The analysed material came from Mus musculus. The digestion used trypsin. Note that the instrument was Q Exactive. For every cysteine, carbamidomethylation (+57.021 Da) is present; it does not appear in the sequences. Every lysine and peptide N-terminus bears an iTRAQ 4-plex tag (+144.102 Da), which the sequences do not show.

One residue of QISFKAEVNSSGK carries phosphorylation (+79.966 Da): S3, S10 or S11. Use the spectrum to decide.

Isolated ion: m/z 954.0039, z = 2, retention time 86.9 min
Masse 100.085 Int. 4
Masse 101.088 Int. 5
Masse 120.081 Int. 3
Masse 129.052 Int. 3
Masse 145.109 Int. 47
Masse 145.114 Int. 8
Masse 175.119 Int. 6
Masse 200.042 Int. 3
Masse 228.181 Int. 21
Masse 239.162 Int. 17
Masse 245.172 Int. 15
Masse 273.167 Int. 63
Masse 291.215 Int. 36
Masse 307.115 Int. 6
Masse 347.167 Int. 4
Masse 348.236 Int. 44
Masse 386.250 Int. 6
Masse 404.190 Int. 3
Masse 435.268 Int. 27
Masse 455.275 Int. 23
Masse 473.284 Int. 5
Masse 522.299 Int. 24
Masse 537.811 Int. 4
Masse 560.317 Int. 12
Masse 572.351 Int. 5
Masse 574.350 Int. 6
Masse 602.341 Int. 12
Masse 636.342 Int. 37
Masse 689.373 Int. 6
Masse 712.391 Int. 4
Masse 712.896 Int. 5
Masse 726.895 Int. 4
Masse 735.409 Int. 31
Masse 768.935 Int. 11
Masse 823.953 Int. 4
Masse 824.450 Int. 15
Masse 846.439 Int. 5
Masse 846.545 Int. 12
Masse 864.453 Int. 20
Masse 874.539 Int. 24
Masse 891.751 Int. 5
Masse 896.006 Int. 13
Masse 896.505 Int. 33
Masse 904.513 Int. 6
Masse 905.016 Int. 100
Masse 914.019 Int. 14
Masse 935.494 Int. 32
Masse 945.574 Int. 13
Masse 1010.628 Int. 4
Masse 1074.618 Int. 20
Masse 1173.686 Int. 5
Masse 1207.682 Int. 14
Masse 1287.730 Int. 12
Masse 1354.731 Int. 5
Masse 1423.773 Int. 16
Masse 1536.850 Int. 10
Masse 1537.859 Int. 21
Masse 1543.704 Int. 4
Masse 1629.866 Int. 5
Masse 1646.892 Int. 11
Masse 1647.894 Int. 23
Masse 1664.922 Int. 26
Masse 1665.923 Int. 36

S3 fits y5 at 636.342, y6 at 735.409 and y8 at 935.494; the alternative, S10, fails to. Localization to S3 is in line with y5 at 636.342, y6 at 735.409 and y8 at 935.494; localization to S11 is not. The modification resides on S3; written in full, QIS[Phospho]FKAEVNSSGK.

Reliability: firm
Peak identities: 905.016 is prec-H3PO4++, 273.167 is b1, 145.109 is whole tag, 348.236 is y2, 636.342 is y5, 291.215 is y1, 935.494 is y8, 735.409 is y6, 435.268 is y3, 874.539 is b5-H3PO4, 522.299 is y4, 455.275 is b3-H3PO4, 1074.618 is b7-H3PO4, 864.453 is y7, 1423.773 is y11-H3PO4, 245.172 is a1, 1207.682 is y9, 945.574 is b6-H3PO4, 602.341 is b4-H3PO4, 1287.730 is b9-H3PO4, 768.935 is y12-H3PO4++, 1536.850 is y12-H3PO4, 386.250 is b2, 712.896 is y11-H3PO4++ 13C, 846.439 is y7-H2O, 473.284 is KAE internal, 572.351 is KAEV internal, 1173.686 is b8-H3PO4, 537.811 is b7-H3PO4++, 712.391 is y11-H3PO4++, 120.081 is imm(F)